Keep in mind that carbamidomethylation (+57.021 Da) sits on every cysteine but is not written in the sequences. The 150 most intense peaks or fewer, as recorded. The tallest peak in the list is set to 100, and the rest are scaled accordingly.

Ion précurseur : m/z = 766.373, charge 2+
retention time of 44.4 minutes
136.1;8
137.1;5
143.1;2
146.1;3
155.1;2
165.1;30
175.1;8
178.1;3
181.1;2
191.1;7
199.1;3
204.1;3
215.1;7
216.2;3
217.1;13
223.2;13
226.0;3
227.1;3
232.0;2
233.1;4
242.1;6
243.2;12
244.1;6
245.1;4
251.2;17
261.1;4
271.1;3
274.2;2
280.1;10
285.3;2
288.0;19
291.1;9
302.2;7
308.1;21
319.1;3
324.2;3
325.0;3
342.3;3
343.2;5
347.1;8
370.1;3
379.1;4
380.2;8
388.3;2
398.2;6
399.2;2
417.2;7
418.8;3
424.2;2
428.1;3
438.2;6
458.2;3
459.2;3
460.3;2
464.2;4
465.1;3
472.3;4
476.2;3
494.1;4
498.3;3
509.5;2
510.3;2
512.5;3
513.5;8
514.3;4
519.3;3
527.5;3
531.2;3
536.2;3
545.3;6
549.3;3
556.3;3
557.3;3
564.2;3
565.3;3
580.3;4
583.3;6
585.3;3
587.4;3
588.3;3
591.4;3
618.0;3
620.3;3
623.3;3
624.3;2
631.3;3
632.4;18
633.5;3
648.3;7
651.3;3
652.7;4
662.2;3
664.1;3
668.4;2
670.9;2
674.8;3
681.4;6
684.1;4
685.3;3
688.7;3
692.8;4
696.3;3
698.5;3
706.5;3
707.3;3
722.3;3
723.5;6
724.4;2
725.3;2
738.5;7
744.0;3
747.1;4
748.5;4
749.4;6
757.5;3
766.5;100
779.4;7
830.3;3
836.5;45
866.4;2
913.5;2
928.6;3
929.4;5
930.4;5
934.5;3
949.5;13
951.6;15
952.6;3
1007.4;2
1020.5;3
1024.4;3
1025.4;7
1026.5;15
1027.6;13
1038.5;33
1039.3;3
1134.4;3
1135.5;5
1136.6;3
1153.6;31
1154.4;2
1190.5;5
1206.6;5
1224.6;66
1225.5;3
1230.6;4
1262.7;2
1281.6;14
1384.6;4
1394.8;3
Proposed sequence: HLFGQPNSAYDFK(+8.01) (0.99)
Theoretical neutral mass: 1530.7347 Da | Bond coverage: 10 of 12 | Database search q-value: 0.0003 | Protein: Structural maintenance of chromosomes protein 2 (SMC2, O95347) | Organism: Homo sapiens | Precursor neutral mass: 1530.731 Da
Explained peaks: 136.1 imm. Y | 155.1 y1 | 223.2 a2 | 233.1 b2-H2O | 251.2 b2 | 302.2 y2 | 380.2 b3-H2O | 398.2 b3 | 417.2 y3 | 580.3 y4 | 583.3 b5 | 632.4 y11-H2O++ | 651.3 y5 | 738.5 y6 | 934.5 b9-H2O | 949.5 y8 | 1230.6 b11 | 1281.6 y11 | 1394.8 y12

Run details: Sample origin: Homo sapiens. The study maps the human mitochondrial TOM complex interactome and identifies TRABD as a new interactor. In this dataset, HEK293 cells were treated with TRABD siRNA or non-targeting siRNA, SILAC labelled, and lysates were mixed to measure the effect of TRABD knockdown on the cellular proteome, in four biological replicates with a label switch. The protease here was trypsin. How were the spectra acquired? On Orbitrap Ascend, using HCD. The fragment scans are low resolution (about ±0.5 m/z).